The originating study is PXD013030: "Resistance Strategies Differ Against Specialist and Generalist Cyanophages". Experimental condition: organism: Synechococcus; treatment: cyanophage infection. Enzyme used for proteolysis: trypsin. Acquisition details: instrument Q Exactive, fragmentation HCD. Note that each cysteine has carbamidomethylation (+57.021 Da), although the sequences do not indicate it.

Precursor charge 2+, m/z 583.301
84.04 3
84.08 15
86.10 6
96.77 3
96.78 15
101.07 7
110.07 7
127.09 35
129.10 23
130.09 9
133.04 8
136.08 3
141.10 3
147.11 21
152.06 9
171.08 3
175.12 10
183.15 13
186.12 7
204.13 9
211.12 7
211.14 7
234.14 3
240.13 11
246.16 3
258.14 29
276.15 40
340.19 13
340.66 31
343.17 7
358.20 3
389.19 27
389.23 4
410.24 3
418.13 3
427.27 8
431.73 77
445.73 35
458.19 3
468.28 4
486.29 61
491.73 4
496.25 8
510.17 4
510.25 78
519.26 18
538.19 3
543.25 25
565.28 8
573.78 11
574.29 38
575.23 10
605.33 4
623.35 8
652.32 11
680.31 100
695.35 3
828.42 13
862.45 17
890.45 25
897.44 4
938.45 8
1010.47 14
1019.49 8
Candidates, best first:
* ARDAEHPIEK: 0.99
Modifications: none
Calculated mass: 1164.5887 Da
Bond coverage: 7 of 9
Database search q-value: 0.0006
Precursor neutral mass: 1164.587 Da
Residues the ladder does not order: A1-R2, A4-E5
Annotated peaks: 84.04: imm E-H2O; 84.08: imm K-NH3; 86.10: imm L/I; 110.07: imm H; 129.10: y1-H2O; 130.09: y1-NH3; 147.11: y1; 183.15: PI-CO internal; 211.12: b2-NH3; 211.14: PI internal; 258.14: y2-H2O; 276.15: y2; 340.19: PIE internal; 340.66: b6²⁺; 343.17: b3; 389.19: b7²⁺; 389.23: y3; 445.73: b8²⁺; 468.28: y4-H2O; 486.29: y4; 510.25: b9²⁺; 543.25: b5; 574.29: p-H2O²⁺; 605.33: y5-H2O; 623.35: y5; 652.32: a6; 680.31: b6; 862.45: a8; 890.45: b8; 938.45: y8; 1019.49: b9